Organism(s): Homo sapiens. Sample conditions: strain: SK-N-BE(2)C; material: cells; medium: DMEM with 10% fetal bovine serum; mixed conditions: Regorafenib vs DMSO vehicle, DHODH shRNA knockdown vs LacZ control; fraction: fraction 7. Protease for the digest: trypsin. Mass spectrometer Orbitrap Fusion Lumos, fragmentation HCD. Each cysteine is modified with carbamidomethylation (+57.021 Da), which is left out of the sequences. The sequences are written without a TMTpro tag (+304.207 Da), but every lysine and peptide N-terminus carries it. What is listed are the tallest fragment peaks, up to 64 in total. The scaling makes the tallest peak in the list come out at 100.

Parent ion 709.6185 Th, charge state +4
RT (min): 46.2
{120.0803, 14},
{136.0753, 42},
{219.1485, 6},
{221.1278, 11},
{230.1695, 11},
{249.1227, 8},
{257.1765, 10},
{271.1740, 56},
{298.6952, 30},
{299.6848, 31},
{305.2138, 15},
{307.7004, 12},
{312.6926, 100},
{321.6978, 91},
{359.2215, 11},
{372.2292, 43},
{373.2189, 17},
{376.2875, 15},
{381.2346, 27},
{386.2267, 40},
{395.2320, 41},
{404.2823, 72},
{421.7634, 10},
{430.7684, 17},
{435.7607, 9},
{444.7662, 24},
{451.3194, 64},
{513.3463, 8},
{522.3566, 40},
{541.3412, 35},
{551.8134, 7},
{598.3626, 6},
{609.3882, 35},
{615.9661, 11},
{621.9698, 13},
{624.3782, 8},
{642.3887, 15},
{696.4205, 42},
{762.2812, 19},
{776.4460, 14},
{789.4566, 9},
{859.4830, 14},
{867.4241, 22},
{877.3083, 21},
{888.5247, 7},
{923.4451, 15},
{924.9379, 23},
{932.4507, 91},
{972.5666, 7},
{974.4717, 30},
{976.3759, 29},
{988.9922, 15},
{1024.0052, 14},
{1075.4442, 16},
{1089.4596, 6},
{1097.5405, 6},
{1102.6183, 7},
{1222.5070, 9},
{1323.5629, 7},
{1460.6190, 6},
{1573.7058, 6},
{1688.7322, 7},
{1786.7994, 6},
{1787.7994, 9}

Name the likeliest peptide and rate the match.
VHTFVVDCSNREDIYSSAK
How sure: 0.99

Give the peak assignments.
120.08 = imm. F | 136.08 = imm. Y | 221.13 = int TF-CO | 249.12 = int TF | 271.17 = b2^2 | 305.21 = intact tag | 312.69 = b3-H2O^2 | 321.70 = b3^2 | 376.29 = a1 | 386.23 = b4-H2O^2 | 395.23 = b4^2 | 404.28 = b1 | 435.76 = b5-H2O^2 | 444.77 = b5^2 | 451.32 = y1 | 513.35 = a2 | 522.36 = y2 | 541.34 = b2 | 551.81 = b7^2 | 609.39 = y3 | 621.97 = b13^3 | 624.38 = b3-H2O | 642.39 = b3 | 696.42 = y4 | 789.46 = b4 | 859.48 = y5 | 867.42 = y12^2 | 888.52 = b5 | 923.45 = b13-H2O^2 | 924.94 = y13^2 | 932.45 = b13^2 | 972.57 = y6 | 974.47 = y14^2 | 988.99 = b14^2 | 1024.01 = y15^2 | 1097.54 = y16^2 | 1102.62 = b7

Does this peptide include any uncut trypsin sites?
The chain stayed uncut after R11, which makes 1.